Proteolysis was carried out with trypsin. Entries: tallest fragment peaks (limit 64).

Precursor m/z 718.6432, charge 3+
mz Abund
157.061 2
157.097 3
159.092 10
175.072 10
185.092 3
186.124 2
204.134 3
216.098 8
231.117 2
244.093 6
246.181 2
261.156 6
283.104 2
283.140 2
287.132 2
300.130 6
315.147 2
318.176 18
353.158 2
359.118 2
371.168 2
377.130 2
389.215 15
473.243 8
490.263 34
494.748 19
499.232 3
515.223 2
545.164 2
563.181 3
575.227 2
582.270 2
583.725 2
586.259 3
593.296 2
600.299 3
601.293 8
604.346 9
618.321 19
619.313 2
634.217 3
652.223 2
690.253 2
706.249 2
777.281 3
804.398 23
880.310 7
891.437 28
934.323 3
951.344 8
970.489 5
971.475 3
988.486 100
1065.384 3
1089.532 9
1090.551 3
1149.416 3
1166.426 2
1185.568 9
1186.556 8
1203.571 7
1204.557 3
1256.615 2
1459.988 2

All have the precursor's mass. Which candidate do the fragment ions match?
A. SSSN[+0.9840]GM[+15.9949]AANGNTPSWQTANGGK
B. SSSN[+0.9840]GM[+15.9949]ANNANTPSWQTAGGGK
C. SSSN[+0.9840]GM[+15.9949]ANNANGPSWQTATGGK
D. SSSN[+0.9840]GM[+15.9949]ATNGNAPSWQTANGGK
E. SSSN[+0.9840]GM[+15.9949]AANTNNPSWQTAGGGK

B, sequence SSSN[+0.9840]GM[+15.9949]ANNANTPSWQTAGGGK.

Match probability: 0.99
Fragment assignments: b2-H2O 157.061 | internal-PS-CO 157.097 | W immonium 159.092 | b2 175.072 | internal-PS 185.092 | y2-H2O 186.124 | y2 204.134 | internal-NT 216.098 | b3-H2O 244.093 | y3 261.156 | internal-ANN 300.130 | internal-WQ 315.147 | y4 318.176 | internal-PSW-H2O 353.158 | b4-H2O 359.118 | internal-PSW 371.168 | b4 377.130 | y5 389.215 | y6 490.263 | y10++ 494.748 | internal-PSWQ 499.232 | b6-H2O 563.181 | y7-NH3 601.293 | y7 618.321 | b7-H2O 634.217 | b7 652.223 | y8 804.398 | b9 880.310 | y9 891.437 | b10-NH3 934.323 | b10 951.344 | y10 988.486 | b11 1065.384 | y11 1089.532 | b12-NH3 1149.416 | b12 1166.426 | y12-H2O 1185.568 | y12-NH3 1186.556 | y12 1203.571